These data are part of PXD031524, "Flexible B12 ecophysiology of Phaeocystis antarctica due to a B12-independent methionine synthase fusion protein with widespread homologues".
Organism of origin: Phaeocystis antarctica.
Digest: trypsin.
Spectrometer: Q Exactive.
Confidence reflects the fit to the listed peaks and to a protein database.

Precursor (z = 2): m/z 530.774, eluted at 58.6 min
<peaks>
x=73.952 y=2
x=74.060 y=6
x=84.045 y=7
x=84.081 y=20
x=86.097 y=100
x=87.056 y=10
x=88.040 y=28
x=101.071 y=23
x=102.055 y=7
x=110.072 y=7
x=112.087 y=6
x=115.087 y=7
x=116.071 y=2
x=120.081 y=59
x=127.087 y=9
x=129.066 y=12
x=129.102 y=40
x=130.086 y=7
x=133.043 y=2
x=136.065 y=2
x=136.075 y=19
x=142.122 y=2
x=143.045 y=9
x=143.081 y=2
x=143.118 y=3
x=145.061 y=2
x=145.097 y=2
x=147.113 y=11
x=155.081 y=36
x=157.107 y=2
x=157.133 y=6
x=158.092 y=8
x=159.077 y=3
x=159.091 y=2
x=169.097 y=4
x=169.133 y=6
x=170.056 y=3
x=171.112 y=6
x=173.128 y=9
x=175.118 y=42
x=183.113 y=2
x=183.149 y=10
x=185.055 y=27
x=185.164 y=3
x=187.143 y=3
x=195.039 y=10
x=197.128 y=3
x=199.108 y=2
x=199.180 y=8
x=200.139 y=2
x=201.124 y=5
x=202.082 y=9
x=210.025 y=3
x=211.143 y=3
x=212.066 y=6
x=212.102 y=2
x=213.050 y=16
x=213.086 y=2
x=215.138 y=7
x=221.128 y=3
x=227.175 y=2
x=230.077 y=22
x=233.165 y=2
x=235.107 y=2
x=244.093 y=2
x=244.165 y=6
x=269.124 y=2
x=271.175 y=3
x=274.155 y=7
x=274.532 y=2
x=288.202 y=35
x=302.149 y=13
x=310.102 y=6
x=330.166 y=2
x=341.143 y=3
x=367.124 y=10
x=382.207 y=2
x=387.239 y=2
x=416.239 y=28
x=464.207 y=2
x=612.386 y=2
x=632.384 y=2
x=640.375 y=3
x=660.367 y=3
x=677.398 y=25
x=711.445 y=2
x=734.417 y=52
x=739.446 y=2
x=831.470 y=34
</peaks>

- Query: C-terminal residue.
  R, that is, arginine.

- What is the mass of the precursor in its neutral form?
  Result 1059.533 Da; calc: (m/z − 1.00728) × 2.

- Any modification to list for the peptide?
  No, none to report.

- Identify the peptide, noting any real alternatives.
  DNPGFIELR
Confidence: 98%
Alternative assignments: none close

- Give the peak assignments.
  84.045	imm(E-H2O)
86.097	imm(L/I)
87.056	imm(N)
88.040	a1
102.055	imm(E)
112.087	imm(R-NH3)
120.081	imm(F)
127.087	PG-CO internal
155.081	PG internal
157.107	y1-H2O
158.092	y1-NH3
175.118	y1
202.082	a2
212.066	b2-H2O
212.102	NP internal
213.050	b2-NH3
230.077	b2
269.124	NPG internal
271.175	y2-NH3
288.202	y2
302.149	PGF internal
310.102	b3-NH3
367.124	b4-NH3
416.239	y7 2+
660.367	y5-NH3
677.398	y5
734.417	y6
831.470	y7

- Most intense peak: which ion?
  The peak at m/z 86.097 is the ion imm(L/I), which here means the immonium ion of leucine or isoleucine.

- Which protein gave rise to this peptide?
  Prohibitin (PANT1444_LOCUS11121, A0A7S0EQP5), residues 226 to 234.